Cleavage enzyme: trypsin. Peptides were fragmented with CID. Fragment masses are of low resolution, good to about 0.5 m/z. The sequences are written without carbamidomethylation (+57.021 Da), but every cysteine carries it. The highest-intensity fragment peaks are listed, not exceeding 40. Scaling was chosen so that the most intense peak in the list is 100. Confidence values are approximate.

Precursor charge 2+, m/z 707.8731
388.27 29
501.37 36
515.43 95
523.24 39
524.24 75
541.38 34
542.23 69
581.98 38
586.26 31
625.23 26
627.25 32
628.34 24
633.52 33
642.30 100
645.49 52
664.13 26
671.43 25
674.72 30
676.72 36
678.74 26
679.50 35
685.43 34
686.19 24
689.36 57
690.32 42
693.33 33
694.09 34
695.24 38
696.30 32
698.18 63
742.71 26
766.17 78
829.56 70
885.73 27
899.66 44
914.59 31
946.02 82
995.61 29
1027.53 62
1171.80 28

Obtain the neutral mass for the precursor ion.
A neutral mass of 1413.732 Da follows from (m/z − 1.00728) × 2.

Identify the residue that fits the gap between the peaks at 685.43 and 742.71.
A difference of 57.28 is observed; it matches glycine (G), residue mass 57.02.

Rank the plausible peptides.
NEADGVSGAIIGKAL
Estimated probability: 0.99
Also possible: -

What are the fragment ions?
ion	m/z
y4	388.27
y5	501.37
b6	586.26
y7	685.43
y8	742.71
y9	829.56
b10	914.59
b11	1027.53
y13	1171.80

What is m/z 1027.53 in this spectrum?
The peak at m/z 1027.53 is assigned to b11, which represents the first 11 residues (NEADGVSGAII), charge 1+.

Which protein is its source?
1-(5-phosphoribosyl)-5-[(5-phosphoribosylamino)methylideneamino] imidazole-4-carboxamide isomerase (hisA, O35006), residues 214 to 228.